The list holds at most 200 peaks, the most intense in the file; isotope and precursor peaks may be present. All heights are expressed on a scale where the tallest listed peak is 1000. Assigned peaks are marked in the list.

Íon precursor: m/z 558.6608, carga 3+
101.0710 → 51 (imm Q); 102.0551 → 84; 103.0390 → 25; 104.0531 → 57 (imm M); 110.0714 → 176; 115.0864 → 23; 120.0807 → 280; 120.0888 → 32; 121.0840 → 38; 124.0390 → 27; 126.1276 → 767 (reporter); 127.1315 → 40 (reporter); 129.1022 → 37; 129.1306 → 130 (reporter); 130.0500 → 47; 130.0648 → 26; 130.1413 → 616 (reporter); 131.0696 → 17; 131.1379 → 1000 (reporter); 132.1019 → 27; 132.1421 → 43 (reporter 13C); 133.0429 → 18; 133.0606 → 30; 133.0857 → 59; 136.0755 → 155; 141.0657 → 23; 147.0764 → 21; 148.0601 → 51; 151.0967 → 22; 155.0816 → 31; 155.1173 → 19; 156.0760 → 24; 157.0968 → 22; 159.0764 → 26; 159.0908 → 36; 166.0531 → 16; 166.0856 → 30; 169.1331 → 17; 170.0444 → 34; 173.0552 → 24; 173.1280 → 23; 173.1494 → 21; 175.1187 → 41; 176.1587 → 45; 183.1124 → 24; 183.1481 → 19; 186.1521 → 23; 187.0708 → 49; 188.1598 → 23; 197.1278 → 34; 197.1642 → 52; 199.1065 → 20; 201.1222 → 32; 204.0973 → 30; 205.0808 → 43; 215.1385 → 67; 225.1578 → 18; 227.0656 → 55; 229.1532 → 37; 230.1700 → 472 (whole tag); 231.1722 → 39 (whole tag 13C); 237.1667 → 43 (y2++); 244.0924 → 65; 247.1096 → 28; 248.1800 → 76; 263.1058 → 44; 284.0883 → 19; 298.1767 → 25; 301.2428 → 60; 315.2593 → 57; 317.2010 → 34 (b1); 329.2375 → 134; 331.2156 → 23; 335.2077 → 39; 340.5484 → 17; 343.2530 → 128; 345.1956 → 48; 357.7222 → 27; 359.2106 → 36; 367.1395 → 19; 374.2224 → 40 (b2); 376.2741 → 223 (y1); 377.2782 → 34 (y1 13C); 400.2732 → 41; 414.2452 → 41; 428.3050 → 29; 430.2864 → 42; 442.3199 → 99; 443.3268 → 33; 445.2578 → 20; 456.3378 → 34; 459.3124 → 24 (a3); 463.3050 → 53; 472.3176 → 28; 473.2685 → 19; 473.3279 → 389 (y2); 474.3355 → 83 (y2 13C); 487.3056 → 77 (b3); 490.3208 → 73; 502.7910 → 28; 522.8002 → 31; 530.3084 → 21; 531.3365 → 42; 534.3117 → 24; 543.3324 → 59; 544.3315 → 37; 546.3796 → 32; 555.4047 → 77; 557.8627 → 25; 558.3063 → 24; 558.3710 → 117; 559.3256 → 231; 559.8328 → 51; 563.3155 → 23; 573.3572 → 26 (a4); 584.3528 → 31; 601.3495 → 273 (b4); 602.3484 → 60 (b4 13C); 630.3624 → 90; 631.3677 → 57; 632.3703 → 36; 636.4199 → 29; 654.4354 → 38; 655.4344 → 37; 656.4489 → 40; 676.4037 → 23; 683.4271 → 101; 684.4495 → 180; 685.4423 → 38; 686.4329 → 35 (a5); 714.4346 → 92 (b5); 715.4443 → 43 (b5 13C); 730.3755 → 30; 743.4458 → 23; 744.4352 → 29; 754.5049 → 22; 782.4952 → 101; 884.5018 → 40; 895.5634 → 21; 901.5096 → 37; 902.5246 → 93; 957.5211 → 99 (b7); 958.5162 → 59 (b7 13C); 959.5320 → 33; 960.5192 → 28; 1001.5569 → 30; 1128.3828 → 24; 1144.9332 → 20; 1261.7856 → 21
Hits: {"(tmt)-SGLNIQDMLPK(tmt)": "99%"}
Elemental formula: C68[13C]8H130N16[15N]2O21S
Bond coverage: 8 of 10
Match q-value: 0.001
Source protein: Carbonic anhydrase (CA6, B7X749)
Residues: 195-205
Cleavage: one end was not made by the enzyme
Order not fixed by the main ion series: Q6-D7, M8-L9

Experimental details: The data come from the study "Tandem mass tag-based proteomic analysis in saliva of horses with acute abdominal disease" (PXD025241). The sample was sourced from Equus caballus. The study asks how the salivary proteome of horses changes with acute abdominal disease, to find possible biomarkers. Saliva from diseased horses and healthy horses was labelled with TMT 6-plex and run in multiplexed sets, each containing a pooled internal standard. The sample: material: saliva; mixed conditions: acute abdominal disease and healthy horses with pooled internal standard. Enzymatic digestion was performed using trypsin. Source instrument: Q Exactive Plus.